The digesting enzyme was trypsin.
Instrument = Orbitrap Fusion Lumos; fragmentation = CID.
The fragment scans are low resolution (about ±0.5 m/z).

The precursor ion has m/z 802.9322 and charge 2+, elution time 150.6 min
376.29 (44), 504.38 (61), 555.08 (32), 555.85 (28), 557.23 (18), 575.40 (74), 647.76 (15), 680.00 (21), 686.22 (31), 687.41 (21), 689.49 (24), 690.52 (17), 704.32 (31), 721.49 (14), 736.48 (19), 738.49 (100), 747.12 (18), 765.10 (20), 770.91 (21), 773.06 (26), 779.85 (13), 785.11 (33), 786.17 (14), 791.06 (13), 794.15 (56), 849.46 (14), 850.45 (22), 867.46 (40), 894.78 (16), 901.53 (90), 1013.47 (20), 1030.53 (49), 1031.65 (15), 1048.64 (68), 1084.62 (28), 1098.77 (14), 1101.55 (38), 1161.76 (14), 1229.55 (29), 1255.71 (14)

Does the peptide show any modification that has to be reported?
Yes. Reportable: a TMT 6/10/11-plex tag on K11.

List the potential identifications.
NISELFYYAQK(tmt)
Assignment confidence: 99%

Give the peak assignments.
738.49 y4
901.53 y5
575.40 y3
1048.64 y6
504.38 y2
794.15 parent-H2O++
1030.53 b8
376.29 y1
867.46 b7
1101.55 b9
704.32 b6
1229.55 b10
1084.62 b9-NH3
689.49 y9++
850.45 b7-NH3
1013.47 b8-NH3
557.23 b5
1031.65 b8 13C
1161.76 y7
721.49 y4-NH3
849.46 b7-H2O